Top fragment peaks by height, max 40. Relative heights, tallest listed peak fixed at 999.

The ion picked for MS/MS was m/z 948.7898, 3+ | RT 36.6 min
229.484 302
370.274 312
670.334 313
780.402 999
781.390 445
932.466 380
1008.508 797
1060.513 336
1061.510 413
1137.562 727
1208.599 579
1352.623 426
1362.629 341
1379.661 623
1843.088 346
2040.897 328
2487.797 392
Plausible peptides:
1. KVDTSGTLEEYELGNAEDIYNNLTR, good
Modifications: none | Theoretical neutral mass: 2843.3461 Da | Mass error: +0.5 ppm | Share of listed intensity explained: 65% | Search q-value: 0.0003 | Precursor neutral mass: 2843.348 Da | Order not fixed by the main ion series: K1-E10, Y11-E12, G14-N15, D18-I19, Y20-R25
Fragment assignments: 780.402 y6, 1008.508 y8, 1137.562 y9, 1208.599 y10, 1379.661 y12, 1060.513 b10, 1352.623 b12, 1362.629 y12-NH3, 1061.510 b10 13C

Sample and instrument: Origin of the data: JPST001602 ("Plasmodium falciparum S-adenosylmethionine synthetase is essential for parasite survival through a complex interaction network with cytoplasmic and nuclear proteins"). Sample conditions: organism: Plasmodium falciparum; strain: NF54; extract: streptavidin pull-down of biotinylated proteins; method: nanoLC-MS/MS Orbitrap Exploris 480 DDA positive mode. Digested with trypsin. Fragmentation was carried out by HCD.